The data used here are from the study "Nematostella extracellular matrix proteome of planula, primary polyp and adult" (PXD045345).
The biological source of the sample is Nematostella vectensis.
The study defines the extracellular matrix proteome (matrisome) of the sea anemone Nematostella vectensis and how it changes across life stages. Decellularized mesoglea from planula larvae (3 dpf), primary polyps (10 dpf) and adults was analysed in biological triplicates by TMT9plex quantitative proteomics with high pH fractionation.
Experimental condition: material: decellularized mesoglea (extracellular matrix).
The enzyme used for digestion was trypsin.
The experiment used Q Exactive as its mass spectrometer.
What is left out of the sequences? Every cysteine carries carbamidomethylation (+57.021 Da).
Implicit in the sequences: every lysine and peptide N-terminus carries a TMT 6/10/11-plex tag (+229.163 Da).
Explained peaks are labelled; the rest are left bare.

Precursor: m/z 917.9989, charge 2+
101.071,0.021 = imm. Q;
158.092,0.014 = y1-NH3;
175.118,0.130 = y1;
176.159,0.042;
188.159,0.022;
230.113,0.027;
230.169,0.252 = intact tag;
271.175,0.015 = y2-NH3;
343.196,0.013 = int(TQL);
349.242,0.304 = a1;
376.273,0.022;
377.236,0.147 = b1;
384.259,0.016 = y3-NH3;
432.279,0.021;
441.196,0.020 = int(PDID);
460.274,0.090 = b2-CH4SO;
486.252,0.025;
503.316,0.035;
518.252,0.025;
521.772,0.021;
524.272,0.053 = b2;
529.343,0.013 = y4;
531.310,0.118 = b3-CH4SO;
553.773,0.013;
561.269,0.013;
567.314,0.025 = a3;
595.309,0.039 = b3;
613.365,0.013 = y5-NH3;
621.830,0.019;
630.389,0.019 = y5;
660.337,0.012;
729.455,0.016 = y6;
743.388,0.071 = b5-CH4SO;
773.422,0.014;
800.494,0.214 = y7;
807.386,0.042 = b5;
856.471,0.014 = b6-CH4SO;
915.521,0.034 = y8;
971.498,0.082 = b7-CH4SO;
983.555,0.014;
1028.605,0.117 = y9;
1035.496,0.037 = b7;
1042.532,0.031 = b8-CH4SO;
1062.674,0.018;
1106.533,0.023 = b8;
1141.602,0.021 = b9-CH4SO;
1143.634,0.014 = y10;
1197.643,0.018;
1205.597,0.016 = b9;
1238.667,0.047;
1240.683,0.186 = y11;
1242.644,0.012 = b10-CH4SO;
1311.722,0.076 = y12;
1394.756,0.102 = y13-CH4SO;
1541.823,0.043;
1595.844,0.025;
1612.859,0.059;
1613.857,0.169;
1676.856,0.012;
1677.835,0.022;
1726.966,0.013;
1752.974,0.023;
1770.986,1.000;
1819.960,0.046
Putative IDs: {"FM(ox)APDIDAVTQLLR": "99%"}
Modifications: oxidation on M2 | Elemental formula: C79[13C]4H136N19[15N]O24S | Theoretical neutral mass: 1833.9862 Da | Precursor mass error: -1.6 ppm | Share of listed intensity explained: 57% | Organism: Nematostella vectensis